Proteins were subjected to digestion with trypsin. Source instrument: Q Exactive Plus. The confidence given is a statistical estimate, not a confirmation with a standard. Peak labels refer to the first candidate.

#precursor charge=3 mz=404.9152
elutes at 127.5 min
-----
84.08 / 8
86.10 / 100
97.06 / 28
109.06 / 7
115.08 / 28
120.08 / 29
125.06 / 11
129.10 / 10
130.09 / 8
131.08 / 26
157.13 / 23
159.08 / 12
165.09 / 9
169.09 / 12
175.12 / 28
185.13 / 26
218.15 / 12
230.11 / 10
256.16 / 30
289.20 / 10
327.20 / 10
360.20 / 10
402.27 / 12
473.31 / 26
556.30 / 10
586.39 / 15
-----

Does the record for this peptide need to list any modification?
No.

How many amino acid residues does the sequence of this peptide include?
Residue count: 14.

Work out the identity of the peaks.
84.08 imm(K-NH3), 86.10 imm(L/I), 129.10 y(1)-H2O, 130.09 y(1)-NH3, 131.08 a(2), 157.13 int(AL-CO), 159.08 b(2), 185.13 int(AL), 218.15 y(2), 230.11 b(3), 256.16 int(AAL), 327.20 int(AALA), 402.27 y(4), 473.31 y(5), 556.30 b(7), 586.39 y(6)

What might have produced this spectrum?
SAALAAAAIAAIAK - 99%

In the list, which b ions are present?
b2, b3 and b7.

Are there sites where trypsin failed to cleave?
None were missed.